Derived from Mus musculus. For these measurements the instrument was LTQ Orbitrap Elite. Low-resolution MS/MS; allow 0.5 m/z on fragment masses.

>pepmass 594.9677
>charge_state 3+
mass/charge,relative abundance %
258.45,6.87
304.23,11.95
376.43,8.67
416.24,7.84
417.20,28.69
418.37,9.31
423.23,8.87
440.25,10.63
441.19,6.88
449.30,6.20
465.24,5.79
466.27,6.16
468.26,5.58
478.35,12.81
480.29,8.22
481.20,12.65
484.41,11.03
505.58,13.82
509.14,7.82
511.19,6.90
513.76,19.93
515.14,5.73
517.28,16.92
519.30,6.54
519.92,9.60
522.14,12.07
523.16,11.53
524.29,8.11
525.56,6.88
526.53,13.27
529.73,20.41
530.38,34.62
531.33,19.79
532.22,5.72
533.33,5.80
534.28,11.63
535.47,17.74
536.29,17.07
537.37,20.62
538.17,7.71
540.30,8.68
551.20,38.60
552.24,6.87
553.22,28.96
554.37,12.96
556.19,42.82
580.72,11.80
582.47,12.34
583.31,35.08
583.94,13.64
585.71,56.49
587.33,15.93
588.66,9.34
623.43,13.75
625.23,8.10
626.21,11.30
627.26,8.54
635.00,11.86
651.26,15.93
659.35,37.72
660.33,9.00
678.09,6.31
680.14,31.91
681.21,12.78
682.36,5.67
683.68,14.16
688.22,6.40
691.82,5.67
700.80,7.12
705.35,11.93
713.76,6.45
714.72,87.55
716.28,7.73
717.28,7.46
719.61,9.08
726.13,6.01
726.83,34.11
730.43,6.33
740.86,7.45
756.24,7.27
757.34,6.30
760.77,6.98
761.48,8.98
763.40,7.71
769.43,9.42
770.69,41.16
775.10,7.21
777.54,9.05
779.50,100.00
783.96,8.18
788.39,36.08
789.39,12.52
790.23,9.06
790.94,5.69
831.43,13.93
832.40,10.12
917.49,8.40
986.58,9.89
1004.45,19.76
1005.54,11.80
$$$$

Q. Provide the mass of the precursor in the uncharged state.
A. 1781.881 Da [(m/z − 1.00728) × 3].

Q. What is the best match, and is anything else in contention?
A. KES(+79.97)IIKSEEELLER (confidence 98%)

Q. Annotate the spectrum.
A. 779.50 = b6 | 659.35 = y5 | 788.39 = y6 | 530.38 = y4 | 680.14 = y11²⁺ | 417.20 = y3 | 513.76 = b9-H3PO4²⁺ | 1004.45 = y8 | 651.26 = b5 | 623.43 = y10²⁺ | 789.39 = y6 13C | 304.23 = y2 | 635.00 = b11-H3PO4²⁺ | 1005.54 = y8 13C | 440.25 = b4-H3PO4 | 418.37 = y3 13C | 660.33 = y5 13C | 917.49 = y7 | 763.40 = y12²⁺ | 449.30 = b8-H3PO4²⁺ | 691.82 = b12-H3PO4²⁺

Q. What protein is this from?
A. SH3 and PX domain-containing protein 2B (Sh3pxd2b, A2AAY5), residues 526 to 539.